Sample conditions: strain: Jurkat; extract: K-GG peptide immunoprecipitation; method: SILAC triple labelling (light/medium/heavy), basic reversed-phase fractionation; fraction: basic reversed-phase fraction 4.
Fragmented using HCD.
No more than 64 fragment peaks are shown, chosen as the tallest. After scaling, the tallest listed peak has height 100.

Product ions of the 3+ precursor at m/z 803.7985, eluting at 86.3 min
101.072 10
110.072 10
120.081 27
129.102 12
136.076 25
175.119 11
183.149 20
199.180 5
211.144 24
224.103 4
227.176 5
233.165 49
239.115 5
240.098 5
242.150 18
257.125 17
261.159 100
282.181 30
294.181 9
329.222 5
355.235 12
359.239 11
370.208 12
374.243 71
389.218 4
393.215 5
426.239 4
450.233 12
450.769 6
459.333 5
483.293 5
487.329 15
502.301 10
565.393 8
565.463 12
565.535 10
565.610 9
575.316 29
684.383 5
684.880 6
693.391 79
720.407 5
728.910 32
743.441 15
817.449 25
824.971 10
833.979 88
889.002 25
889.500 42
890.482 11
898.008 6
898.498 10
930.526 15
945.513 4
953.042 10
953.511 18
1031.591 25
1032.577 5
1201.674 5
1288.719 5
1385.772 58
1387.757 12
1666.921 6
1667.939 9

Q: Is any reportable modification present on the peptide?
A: Negative.

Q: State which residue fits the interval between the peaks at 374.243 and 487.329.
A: Observed 113.086, residue mass 113.084, matched to leucine or isoleucine (L/I).

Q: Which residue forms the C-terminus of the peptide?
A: That is asparagine (N).

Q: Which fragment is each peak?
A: 817.449 -> y(7), 930.526 -> y(8), 1031.591 -> y(9), 1201.674 -> y(11), 1288.719 -> y(12), 1385.772 -> y(13), 693.391 -> y(13)(2+), 728.910 -> y(14)(2+), 1666.921 -> y(16), 833.979 -> y(16)(2+), 898.008 -> y(17)(2+), 261.159 -> b(2), 374.243 -> b(3), 487.329 -> b(4), 743.441 -> b(6), 684.383 -> y(13)-H2O(2+), 684.880 -> y(13)-NH3(2+), 720.407 -> y(14)-NH3(2+), 824.971 -> y(16)-H2O(2+), 889.002 -> y(17)-H2O(2+), 889.500 -> y(17)-NH3(2+), 953.042 -> y(18)-H2O(2+), 953.511 -> y(18)-NH3(2+), 233.165 -> a(2), 459.333 -> a(4), 183.149 -> internal-PL-CO, 199.180 -> internal-LL-CO, 211.144 -> internal-PL, 227.176 -> internal-LL, 242.150 -> internal-LQ, 257.125 -> internal-QQ, 282.181 -> internal-PLA, 355.235 -> internal-LLQ, 370.208 -> internal-LQQ, 483.293 -> internal-LLQQ, 502.301 -> internal-FLLQ, 101.072 -> Q immonium, 120.081 -> F immonium, 1667.939 -> y(16) M+1

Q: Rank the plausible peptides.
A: LFLLQQPLAPSGLTLKSEALRN (confidence 0.99)

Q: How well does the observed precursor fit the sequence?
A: Calculated m/z 803.8003 implies an error of -2.3 ppm.

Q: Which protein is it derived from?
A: Rhomboid domain-containing protein 2 (RHBDD2, Q6NTF9), residues 36 to 57.

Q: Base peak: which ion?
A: m/z 261.159 is labelled b(2), which refers to the first 2 residues (LF), charge 1+.

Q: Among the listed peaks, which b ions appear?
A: b2, b3, b4 and b6.